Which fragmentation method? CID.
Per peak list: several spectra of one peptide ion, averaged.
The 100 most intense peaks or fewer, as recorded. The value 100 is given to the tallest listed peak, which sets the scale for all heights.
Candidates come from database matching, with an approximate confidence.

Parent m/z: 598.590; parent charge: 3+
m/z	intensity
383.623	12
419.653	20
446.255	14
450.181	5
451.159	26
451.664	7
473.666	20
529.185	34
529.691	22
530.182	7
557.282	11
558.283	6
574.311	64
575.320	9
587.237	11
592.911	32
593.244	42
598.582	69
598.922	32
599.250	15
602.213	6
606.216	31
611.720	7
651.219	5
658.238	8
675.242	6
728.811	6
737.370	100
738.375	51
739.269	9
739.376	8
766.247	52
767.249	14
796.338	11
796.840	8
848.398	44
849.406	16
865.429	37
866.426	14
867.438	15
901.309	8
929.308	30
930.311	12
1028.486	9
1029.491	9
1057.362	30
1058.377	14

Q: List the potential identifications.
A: N(deam)SHHEC(cam)YQYQEGLK
Confidence: confident, 99%

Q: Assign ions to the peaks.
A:
737.370,y6
598.582,precursor^3
574.311,y5
766.247,b6
738.375,y6 iso1
848.398,y7-NH3
593.244,precursor-NH3^3 iso1
865.429,y7
529.185,b8^2
598.922,precursor^3 iso1
592.911,precursor-NH3^3
606.216,b5
1057.362,b8
929.308,b7
529.691,b8^2 iso1
849.406,y7-NH3 iso1
867.438,y7 iso2
599.250,precursor^3 iso2
446.255,y4
1058.377,b8 iso1
866.426,y7 iso1
767.249,b6 iso1
930.311,b7 iso1
383.623,b6^2
796.338,y12^2
557.282,y5-NH3
575.320,y5 iso1
739.269,b11^2
1029.491,y8 iso1
1028.486,y8
739.376,y6 iso2
901.309,a7
796.840,y12^2 iso1
558.283,y5-NH3 iso1

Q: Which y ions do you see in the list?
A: y4, y5, y6, y7, y8 and y12.

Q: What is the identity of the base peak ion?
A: The peak at m/z 737.370 is the ion y6, which here means the last 6 residues (YQEGLK), charge 1+.